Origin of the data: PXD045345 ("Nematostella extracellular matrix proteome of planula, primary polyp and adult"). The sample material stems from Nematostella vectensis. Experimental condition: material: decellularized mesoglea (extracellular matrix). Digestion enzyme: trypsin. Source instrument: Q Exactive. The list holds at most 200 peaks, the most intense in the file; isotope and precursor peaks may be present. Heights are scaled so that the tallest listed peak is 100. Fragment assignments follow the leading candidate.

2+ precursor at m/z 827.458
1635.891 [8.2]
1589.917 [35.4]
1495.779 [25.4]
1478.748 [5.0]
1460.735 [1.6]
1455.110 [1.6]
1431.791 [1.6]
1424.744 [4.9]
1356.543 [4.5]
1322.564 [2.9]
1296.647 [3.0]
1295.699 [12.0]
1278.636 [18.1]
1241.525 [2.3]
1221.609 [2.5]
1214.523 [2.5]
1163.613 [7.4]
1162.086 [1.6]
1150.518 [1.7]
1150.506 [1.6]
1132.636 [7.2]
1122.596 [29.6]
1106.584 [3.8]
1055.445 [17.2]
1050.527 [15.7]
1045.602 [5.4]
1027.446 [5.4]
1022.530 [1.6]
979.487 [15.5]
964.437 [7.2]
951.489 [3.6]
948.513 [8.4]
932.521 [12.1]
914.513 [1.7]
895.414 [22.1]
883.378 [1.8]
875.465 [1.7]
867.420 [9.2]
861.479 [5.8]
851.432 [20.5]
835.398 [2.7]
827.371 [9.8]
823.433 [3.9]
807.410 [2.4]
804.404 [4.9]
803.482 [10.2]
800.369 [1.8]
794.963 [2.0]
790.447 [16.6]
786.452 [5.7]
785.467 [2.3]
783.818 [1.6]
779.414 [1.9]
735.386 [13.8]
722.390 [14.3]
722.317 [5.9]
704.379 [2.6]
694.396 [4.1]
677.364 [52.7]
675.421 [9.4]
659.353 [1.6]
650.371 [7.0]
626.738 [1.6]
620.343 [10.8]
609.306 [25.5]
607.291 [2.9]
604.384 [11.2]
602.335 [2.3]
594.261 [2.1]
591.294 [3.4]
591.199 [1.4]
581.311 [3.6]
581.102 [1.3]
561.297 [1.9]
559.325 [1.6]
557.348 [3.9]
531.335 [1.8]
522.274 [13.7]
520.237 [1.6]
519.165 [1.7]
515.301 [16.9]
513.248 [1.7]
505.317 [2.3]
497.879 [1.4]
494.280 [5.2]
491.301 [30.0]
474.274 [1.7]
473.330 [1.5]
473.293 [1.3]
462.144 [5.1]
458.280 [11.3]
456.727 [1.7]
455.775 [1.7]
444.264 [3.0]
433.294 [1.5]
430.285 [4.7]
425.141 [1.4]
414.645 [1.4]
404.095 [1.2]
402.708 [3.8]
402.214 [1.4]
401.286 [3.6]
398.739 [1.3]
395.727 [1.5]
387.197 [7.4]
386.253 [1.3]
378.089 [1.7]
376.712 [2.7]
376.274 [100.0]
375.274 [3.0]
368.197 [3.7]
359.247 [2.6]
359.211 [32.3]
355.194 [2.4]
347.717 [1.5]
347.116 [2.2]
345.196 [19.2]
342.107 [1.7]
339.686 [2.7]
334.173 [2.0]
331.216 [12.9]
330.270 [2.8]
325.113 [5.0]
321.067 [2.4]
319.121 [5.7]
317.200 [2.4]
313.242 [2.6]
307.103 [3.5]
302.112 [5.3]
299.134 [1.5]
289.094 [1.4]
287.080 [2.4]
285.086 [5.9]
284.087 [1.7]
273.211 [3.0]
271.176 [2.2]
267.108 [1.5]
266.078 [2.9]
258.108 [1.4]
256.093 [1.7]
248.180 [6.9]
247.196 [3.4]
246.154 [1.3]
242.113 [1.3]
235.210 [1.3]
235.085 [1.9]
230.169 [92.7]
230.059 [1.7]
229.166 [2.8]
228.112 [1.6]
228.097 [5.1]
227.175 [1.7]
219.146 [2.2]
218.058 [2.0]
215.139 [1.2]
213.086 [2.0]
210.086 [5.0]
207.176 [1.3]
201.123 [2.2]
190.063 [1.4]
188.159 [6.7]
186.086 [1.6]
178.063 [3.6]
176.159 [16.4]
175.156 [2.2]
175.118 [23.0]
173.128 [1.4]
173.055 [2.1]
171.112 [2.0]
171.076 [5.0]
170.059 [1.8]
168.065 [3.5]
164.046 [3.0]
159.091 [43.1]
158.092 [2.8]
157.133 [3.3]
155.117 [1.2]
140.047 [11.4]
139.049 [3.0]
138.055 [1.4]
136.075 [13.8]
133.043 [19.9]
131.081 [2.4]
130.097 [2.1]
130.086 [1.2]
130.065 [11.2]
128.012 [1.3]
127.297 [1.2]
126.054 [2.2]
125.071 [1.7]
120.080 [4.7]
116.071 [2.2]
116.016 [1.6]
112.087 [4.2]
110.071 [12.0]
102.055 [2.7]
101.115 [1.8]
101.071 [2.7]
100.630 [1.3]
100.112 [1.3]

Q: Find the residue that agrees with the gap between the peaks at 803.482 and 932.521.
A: Gap of 129.039 observed, consistent with residue mass 129.043 for glutamate (E).

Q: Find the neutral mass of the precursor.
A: Mass (neutral) 1652.901 Da, computed as (m/z − 1.00728) × 2.

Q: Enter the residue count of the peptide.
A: It has 10 residues.

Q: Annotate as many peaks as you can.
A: 376.274 y1 +K(+229.16), 491.301 y2 +D, 604.384 y3 +L, 675.421 y4 +A, 803.482 y5 +Q, 932.521 y6 +E, 1045.602 y7 +I, 1132.636 y8 +S, 1295.699 y9 +Y, 359.211 b1 +(+229.16)-E, 522.274 b2 +Y, 609.306 b3 +S, 722.390 b4 +I, 851.432 b5 +E, 979.487 b6 +Q, 1050.527 b7 +A, 1163.613 b8 +L, 1278.636 b9 +D, 359.247 y1-NH3, 473.293 y2-H2O, 474.274 y2-NH3, 785.467 y5-H2O, 786.452 y5-NH3, 914.513 y6-H2O, 591.294 b3-H2O, 704.379 b4-H2O, 331.216 a1, 494.280 a2, 581.311 a3, 694.396 a4, 823.433 a5, 951.489 a6, 1022.530 a7, 101.071 imm Q, 102.055 imm E, 136.075 imm Y, 230.169 whole tag

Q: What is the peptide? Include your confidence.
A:
  (+229.16)-EYSIEQALDK(+229.16) (99%)

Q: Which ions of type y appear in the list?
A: y1, y2, y3, y4, y5, y6, y7, y8 and y9.

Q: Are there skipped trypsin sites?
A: The peptide contains none.